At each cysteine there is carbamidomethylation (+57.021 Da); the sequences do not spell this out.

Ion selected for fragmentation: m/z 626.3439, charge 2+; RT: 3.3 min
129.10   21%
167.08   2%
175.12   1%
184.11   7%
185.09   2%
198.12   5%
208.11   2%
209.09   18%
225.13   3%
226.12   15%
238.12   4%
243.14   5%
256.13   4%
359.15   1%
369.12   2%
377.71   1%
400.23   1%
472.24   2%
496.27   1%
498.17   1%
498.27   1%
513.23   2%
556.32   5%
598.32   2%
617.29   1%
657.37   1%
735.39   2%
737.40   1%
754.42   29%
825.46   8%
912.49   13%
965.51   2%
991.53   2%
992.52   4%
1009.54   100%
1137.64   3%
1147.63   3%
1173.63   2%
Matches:
* NKPSAPTPAVNR (0.99)
PTMs: none
Molecular formula: C53H90N18O17
Matched intensity: 74%
Cleavages seen: 8 of 11
Order not shown by the fragments: P8-N11
What each peak is: [(167.08, "internal-PS-18"), (175.12, "y1"), (185.09, "internal-PS"), (225.13, "b2-18"), (226.12, "b2-17"), (238.12, "internal-PSA-18"), (243.14, "b2"), (256.13, "internal-PSA"), (377.71, "y7^2"), (496.27, "y10-18^2"), (498.27, "b5"), (556.32, "y5"), (657.37, "y6"), (737.40, "y7-17"), (754.42, "y7"), (825.46, "y8"), (912.49, "y9"), (991.53, "y10-18"), (992.52, "y10-17"), (1009.54, "y10"), (1137.64, "y11")]

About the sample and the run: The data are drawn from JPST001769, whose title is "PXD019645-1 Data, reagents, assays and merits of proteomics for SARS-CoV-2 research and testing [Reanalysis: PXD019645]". Proteins were proteolysed with trypsin. Instrument | Orbitrap Fusion Lumos.